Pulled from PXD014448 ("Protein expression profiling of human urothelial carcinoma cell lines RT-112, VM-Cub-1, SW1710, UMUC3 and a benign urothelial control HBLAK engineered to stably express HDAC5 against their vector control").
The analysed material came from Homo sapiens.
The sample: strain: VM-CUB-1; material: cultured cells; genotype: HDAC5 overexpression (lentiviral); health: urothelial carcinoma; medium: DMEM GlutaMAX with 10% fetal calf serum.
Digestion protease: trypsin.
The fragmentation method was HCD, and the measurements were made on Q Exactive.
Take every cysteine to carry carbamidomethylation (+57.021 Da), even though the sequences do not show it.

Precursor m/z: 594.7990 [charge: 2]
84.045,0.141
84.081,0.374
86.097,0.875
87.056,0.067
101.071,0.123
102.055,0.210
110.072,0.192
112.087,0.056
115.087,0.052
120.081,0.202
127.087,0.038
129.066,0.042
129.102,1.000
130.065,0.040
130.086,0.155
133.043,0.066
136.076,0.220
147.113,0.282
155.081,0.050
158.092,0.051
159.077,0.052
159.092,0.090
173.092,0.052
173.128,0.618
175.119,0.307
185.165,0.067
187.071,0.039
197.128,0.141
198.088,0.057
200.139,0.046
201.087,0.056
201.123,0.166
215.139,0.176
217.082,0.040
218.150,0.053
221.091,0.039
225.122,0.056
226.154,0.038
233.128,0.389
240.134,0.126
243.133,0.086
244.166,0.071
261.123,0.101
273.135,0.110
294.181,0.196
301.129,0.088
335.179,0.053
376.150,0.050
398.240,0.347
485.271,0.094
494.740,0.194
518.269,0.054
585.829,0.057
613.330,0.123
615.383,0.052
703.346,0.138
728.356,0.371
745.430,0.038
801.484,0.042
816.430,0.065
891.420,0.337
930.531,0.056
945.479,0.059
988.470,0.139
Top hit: SIPYDQSPGPK, 0.99
Modifications: none
Formula: C53H81N13O18
Calculated monoisotopic mass: 1187.5823 Da
Precursor mass error: +1.0 ppm
Intensity explained: 64%
Bond coverage: 8 of 10
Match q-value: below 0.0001
From protein: Growth hormone-inducible transmembrane protein (GHITM, Q9H3K2)
Observed mass: 1187.583 Da
Order taken from the database: S1-I2, P8-G9
Peak labels: y1 at 147.113 | y2 at 244.166 | y4 at 398.240 | y5 at 485.271 | y6 at 613.330 | y7 at 728.356 | y8 at 891.420 | y9 at 988.470 | y9++ at 494.740 | b2 at 201.123 | y1-H2O at 129.102 | y1-NH3 at 130.086 | y2-H2O at 226.154 | a2 at 173.128 | PG-CO internal at 127.087 | PG internal at 155.081 | PY-CO internal at 233.128 | PY internal at 261.123 | PYD internal at 376.150 | imm Q-NH3 at 84.045 | imm K-NH3 at 84.081 | imm L/I at 86.097 | imm Q at 101.071 | imm Y at 136.076